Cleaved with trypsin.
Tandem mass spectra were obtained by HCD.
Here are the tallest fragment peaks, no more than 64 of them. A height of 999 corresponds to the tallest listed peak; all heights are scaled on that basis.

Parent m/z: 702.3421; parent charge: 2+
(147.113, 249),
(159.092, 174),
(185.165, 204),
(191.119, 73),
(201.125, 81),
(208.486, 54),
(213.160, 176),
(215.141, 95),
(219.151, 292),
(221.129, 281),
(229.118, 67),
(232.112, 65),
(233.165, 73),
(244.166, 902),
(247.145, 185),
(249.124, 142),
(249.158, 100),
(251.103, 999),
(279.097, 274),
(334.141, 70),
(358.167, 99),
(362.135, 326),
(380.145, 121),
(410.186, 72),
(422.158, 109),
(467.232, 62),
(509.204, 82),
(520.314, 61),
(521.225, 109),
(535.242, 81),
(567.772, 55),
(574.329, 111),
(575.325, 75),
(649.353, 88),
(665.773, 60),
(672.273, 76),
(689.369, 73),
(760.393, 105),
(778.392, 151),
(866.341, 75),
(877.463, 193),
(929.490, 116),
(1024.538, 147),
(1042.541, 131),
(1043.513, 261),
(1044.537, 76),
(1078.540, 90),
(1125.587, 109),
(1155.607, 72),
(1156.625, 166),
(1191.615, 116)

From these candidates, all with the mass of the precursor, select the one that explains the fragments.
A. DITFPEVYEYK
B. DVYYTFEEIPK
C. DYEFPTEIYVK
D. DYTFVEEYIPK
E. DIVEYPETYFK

The answer is DYTFVEEYIPK, option D.

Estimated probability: 0.99
Explained peaks:
147.11,y1
244.17,y2
520.31,y4
649.35,y5
778.39,y6
877.46,y7
1024.54,y8
1125.59,y9
279.10,b2
380.15,b3
760.39,y6-H2O
362.14,b3-H2O
509.20,b4-H2O
866.34,b7-H2O
251.10,a2
201.13,internal VE-CO
219.15,internal FV-CO
221.13,internal TF-CO
229.12,internal VE
247.15,internal FV
249.12,internal TF
422.16,internal EEY
521.23,internal VEEY
535.24,internal EEYI